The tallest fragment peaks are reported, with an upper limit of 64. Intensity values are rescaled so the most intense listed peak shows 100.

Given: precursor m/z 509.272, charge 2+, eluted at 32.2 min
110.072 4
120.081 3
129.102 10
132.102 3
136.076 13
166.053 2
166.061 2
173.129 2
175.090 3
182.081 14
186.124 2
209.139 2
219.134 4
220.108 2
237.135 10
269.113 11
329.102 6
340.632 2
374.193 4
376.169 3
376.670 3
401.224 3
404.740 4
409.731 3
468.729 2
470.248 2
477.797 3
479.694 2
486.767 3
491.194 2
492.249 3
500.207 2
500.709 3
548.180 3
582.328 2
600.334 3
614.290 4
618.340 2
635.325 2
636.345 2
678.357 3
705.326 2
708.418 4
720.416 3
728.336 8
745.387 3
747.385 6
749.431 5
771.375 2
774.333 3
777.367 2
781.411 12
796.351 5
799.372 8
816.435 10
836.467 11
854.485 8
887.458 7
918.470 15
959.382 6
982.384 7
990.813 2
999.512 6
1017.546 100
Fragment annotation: 182.081 = y1, 269.113 = y2, 781.411 = y7, 918.470 = y8, 237.135 = b2, 636.345 = b6, 749.431 = b7, 836.467 = b8, 618.340 = b6-18, 409.731 = b8-18^2, 209.139 = a2, 110.072 = imm. H, 136.076 = imm. Y
Sequence: VHKPSSLSY (confident)
PTMs: none
Calculated monoisotopic mass: 1016.5291 Da
Explained intensity: 26%
Bonds covered: 5 of 8
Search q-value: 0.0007
Protein match: WD repeat and FYVE domain-containing protein 3 (WDFY3, Q8IZQ1)
Species: Homo sapiens
Precursor neutral mass: 1016.529 Da

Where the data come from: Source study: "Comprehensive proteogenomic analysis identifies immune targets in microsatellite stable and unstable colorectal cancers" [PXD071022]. Organism of origin: Homo sapiens. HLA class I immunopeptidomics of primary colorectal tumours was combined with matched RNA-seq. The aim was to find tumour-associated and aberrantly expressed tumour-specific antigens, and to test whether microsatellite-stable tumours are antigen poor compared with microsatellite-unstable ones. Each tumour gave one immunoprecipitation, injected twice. The sample: material: primary tumor tissue (colon); clinical group: colorectal adenocarcinoma; extract: HLA class I peptides (W6/32 immunoprecipitation). Protease treatment was omitted before the peptides were measured. Analysis was carried out on Orbitrap Ascend.